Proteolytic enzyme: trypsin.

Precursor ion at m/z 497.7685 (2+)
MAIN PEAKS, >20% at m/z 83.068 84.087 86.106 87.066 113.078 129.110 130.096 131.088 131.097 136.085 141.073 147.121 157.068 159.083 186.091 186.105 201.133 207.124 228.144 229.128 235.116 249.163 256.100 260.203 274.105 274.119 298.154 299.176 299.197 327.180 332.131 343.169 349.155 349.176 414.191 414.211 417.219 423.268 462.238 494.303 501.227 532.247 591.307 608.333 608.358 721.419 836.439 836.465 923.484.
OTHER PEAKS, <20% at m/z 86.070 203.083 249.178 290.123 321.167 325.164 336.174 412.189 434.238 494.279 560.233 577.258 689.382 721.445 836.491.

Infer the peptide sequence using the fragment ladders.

In neutral form, the 2+ precursor at m/z 497.7685 has a mass of 993.522 Da.

y series | from C-terminus | start H2O + H+ (19.018):
y? 423.268: +404.250 = unidentified residues
y? 494.303: +71.035 = A
y? 608.333: +114.030 = N
y? 721.419: +113.086 = L/I
y? 836.439: +115.020 = D
y? 923.484: +87.045 = S
Whole peptide (MH+) minus the last y ion: 71.05 = A

Reading the b ions from the N-terminus, with a proton (1.007) as the start:
b? 274.105: +273.098 = tentatively C(+57.02) + L/I, or S + W, order unknown
b? 501.227: +227.122 = tentatively A + R, or L/I + N, or Q + V, order unknown

Result: ASDLNA{404.250}, incomplete where a mass is shown. L = Leu or Ile.

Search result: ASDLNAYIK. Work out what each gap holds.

The gap of 404.250 is YIK, calculated 404.242.
Whole peptide: calculated 993.513 Da, measured 993.522.

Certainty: 0.99
Ion assignments:
y3: 423.268
y4: 494.303
y5: 608.333
y6: 721.419
y7: 836.439
y8: 923.484
y8^2: 462.238
b3: 274.105
b5: 501.227
y5-17: 591.307